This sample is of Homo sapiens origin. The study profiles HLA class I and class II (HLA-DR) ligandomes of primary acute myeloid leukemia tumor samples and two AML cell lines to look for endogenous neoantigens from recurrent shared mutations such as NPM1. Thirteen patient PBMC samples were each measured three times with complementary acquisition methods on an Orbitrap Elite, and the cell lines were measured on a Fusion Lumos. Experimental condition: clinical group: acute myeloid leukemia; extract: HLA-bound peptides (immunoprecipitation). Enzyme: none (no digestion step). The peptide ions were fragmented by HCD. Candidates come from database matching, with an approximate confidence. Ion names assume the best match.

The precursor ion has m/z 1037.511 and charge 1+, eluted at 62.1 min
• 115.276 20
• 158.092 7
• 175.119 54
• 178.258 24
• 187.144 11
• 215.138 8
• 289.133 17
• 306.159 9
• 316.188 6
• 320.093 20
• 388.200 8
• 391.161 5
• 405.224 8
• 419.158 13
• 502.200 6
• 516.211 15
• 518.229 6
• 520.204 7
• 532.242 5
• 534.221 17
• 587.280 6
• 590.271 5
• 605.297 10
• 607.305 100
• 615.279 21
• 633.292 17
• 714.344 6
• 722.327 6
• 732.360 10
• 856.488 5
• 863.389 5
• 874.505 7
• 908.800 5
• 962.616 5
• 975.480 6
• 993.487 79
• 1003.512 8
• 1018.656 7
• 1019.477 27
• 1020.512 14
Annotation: y1 +R (175.119), y2 +M (306.159), y3 +V (405.224), y5 +CV (607.305), y6 +D (722.327), b2 +TL (215.138), b3 +T (316.188), b5 +DC (534.221), b6 +V (633.292), b7 +V (732.360), b8 +M (863.389), y5-NH3 (590.271), b5-H2O (516.211), b6-H2O (615.279), b7-H2O (714.344), a2 (187.144), a6 (605.297), internal TDC (320.093), internal TDCV (419.158)
Top hit: TLTDCVVMR
Chance of being right: 0.99
Other possibilities: none close
Mods: none
Molecular formula: C42H76N12O14S2
Share of listed intensity explained: 56%
Backbone bonds with an ion: 7 of 8
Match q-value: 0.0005
Precursor neutral mass: 1036.504 Da